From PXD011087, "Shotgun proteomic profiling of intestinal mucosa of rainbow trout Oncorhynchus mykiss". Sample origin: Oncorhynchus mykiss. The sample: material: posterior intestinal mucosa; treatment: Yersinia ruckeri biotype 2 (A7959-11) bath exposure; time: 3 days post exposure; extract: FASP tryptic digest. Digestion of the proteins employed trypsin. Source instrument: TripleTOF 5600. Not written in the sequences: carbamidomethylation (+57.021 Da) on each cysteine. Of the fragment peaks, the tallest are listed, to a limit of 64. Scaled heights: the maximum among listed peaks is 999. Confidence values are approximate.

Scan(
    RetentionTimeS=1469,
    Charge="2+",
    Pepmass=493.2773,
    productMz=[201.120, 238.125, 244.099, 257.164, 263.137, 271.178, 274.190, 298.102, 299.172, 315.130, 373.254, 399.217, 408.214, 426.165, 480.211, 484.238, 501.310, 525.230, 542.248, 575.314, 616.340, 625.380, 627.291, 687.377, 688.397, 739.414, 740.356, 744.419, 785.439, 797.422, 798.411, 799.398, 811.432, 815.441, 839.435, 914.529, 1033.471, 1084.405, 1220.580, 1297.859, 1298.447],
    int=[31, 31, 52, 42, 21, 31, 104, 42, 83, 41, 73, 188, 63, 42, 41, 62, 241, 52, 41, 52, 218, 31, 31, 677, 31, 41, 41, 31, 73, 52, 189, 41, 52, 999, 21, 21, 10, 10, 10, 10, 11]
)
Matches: {"AVQADQVVR": "very strong"}
Formula: C41H72N14O14
Monoisotopic mass: 984.5352 Da
Mass error: +4.9 ppm
Bond coverage: 7 of 8
Measured neutral mass: 984.540 Da
Residues whose order the peaks leave open: A1-V2
Annotation: 274.190 = y2, 373.254 = y3, 501.310 = y4, 616.340 = y5, 687.377 = y6, 815.441 = y7, 299.172 = b3, 811.432 = b8, 257.164 = y2-NH3, 797.422 = y7-H2O, 798.411 = y7-NH3, 399.217 = y7-H2O++, 271.178 = a3, 315.130 = internal QAD